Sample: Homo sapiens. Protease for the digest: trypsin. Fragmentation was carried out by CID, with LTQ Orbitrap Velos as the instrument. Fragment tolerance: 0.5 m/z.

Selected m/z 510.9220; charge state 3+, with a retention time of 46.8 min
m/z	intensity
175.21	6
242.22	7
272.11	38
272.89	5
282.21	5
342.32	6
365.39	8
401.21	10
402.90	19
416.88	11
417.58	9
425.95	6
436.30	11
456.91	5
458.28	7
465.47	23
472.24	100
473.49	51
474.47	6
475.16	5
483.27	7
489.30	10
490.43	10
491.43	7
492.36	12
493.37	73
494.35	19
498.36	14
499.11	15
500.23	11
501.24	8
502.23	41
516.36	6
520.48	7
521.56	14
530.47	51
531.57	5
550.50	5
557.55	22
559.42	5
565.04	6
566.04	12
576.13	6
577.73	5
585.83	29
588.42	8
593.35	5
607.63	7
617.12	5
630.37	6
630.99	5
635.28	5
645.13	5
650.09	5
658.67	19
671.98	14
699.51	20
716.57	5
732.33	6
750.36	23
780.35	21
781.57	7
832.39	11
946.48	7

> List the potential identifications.
#1 SQKEDPFNIAEPR	0.99

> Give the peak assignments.
175.21 -> y1+; 272.11 -> y2+; 401.21 -> y3+; 472.24 -> y4+; 699.51 -> y6+; 658.67 -> y11++; 588.42 -> b5+; 832.39 -> b7+; 416.88 -> b7++; 946.48 -> b8+; 566.04 -> b10++; 630.37 -> b11++

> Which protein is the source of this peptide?
Zinc finger protein 281 (ZNF281, Q9Y2X9), residues 620 to 632.

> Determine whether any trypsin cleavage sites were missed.
The number of missed sites is 1: after K3.